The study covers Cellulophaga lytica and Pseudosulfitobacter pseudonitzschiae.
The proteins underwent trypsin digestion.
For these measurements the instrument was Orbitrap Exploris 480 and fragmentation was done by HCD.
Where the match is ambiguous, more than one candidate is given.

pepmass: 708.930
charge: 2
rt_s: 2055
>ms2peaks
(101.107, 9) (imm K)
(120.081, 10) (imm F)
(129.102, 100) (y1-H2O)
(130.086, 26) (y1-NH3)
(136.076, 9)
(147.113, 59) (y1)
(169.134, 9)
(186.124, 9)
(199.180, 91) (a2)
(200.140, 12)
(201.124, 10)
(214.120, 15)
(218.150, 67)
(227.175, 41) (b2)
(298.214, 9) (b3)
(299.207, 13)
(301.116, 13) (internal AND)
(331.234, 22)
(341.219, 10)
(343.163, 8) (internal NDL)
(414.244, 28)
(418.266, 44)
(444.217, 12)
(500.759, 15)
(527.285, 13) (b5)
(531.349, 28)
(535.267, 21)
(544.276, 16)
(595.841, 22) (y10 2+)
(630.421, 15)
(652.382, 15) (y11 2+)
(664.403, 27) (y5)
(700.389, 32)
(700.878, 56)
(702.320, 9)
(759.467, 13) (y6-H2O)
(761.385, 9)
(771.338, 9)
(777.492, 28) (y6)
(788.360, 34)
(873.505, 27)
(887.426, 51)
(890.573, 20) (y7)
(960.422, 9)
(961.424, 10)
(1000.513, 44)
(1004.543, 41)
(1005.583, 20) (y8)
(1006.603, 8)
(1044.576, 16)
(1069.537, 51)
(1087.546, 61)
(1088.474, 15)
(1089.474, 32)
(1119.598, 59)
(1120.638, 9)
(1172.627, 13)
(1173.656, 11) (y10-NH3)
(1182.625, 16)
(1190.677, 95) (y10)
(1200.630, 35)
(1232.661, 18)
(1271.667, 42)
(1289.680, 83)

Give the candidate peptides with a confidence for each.
LIANDLIFEKLK (99%)
Probable second peptide in the scan: KGLDMNEVLSLAK/2 at m/z 709.39, with b2 at 186.124; y2 at 218.150; b3 at 299.207; y3 at 331.234; y4 at 418.266; y5 at 531.349; y6 at 630.421; b7 at 788.360; y8 at 873.505; b8 at 887.426; b9 at 1000.513; y9 at 1004.543; b10 at 1087.546; b11 at 1200.630; y11 at 1232.661; b12 at 1271.667; y12 at 1289.680